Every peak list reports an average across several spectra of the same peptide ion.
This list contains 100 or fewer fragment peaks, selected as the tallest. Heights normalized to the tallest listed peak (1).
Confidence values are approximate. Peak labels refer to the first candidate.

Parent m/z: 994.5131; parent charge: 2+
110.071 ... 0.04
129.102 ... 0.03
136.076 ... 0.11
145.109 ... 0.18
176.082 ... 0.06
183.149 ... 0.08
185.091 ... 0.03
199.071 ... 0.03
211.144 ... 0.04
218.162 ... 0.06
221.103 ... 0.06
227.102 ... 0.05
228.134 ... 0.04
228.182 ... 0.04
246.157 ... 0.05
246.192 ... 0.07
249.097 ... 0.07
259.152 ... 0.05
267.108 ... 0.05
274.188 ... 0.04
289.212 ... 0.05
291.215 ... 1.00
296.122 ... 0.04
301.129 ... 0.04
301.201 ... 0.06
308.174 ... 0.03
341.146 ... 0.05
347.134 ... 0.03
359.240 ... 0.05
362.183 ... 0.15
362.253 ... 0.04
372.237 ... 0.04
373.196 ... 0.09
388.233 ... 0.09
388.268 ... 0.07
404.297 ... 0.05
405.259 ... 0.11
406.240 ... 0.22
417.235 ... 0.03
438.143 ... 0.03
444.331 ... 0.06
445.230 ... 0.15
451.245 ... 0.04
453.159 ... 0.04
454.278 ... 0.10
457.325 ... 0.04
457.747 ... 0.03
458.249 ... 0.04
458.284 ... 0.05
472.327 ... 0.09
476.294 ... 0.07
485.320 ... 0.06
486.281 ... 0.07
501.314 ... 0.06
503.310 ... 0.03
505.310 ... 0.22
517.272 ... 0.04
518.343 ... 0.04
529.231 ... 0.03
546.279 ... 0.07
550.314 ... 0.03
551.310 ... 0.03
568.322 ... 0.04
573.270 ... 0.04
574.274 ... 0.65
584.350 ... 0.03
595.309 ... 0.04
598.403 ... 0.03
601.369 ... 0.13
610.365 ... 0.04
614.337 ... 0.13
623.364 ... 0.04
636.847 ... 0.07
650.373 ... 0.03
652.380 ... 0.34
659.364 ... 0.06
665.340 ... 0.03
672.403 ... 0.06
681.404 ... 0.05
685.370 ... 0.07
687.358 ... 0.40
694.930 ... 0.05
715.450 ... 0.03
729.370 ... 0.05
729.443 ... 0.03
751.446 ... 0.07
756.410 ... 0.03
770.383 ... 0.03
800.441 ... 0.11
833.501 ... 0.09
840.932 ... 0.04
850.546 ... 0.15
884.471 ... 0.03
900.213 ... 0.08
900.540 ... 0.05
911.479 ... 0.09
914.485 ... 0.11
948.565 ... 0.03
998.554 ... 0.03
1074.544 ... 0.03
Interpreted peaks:
y1	291.215
y2	406.240
y3	505.310
y4	652.380
y5	751.446
y6	911.479
y7	1074.544
y12(2+)	840.932
b1	308.174
b2	445.230
b3	574.274
b4	687.358
b5	800.441
b6	914.485
b6(2+)	457.747
y1-NH3	274.188
y2-H2O	388.233
a2	417.235
a3	546.279
a4	659.364
internal-LN	228.134
internal-HE-H2O	249.097
internal-HE	267.108
internal-NYC[Carbamidomethyl]	438.143
imm. H	110.071
imm. Y	136.076
tag ion	145.109
b6(2+) isotope	458.249
Best match: [iTRAQ4plex]-YHELLNYC[Carbamidomethyl]VFVDK[iTRAQ4plex]
Match probability: 0.99
Modified residues: an iTRAQ 4-plex tag on the N-terminus, carbamidomethylation on C8 and an iTRAQ 4-plex tag on K13; Calculated mass: 1987.0117 Da; Backbone bonds with an ion: 12 of 12

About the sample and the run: Taxon: Plasmodium falciparum. Ion dissociation was performed by HCD.